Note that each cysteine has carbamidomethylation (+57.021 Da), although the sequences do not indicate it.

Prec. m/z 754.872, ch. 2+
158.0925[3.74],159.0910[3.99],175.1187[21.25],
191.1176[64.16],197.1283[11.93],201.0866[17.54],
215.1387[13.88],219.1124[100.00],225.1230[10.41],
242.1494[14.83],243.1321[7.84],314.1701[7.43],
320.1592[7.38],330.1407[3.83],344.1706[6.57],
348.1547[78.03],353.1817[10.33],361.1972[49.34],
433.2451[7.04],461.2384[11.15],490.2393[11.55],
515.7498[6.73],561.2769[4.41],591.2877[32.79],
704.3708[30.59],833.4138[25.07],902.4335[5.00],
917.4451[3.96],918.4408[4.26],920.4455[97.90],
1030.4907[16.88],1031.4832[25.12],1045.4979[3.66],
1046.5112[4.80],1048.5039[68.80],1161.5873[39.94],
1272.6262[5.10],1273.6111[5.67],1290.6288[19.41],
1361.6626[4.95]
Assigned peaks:
- y1 +R, 175.1187
- y2 +W, 361.1972
- y3 +E, 490.2393
- y4 +T, 591.2877
- y5 +I, 704.3708
- y6 +E, 833.4138
- y7 +S, 920.4455
- y8 +Q, 1048.5039
- y9 +L, 1161.5873
- y10 +E, 1290.6288
- y11 +A, 1361.6626
- b2 +FA, 219.1124
- b3 +E, 348.1547
- b4 +L, 461.2384
- y1-NH3, 158.0925
- y2-NH3, 344.1706
- y7-H2O, 902.4335
- y8-H2O, 1030.4907
- y8-NH3, 1031.4832
- y8-H2O(2+), 515.7498
- y10-H2O, 1272.6262
- y10-NH3, 1273.6111
- b3-H2O, 330.1407
- a2, 191.1176
- a3, 320.1592
- a4, 433.2451
- int IT-H2O, 197.1283
- int AE, 201.0866
- int IT, 215.1387
- int EL-H2O, 225.1230
- int LQ, 242.1494
- int EL, 243.1321
- int AEL, 314.1701
- Imm-W, 159.0910
Likeliest peptide: FAELQSEITEWR - firm
PTMs: none; Explained intensity: 96%; Cleavages seen: 11 of 11; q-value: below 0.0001; Protein match: Amidohydrolase family protein (SPO2808, Q5LPP0); Protein positions: 7-18; Protein's organism: Ruegeria pomeroyi; Residues whose order the peaks leave open: none

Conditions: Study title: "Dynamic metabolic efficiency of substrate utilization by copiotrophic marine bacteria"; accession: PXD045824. Organisms in this study: Alteromonas macleodii and Ruegeria pomeroyi DSS-3. Experimental condition: strain: DSS-3; material: cells; medium: acetate. Digestion protease: trypsin. MS used: Orbitrap Fusion.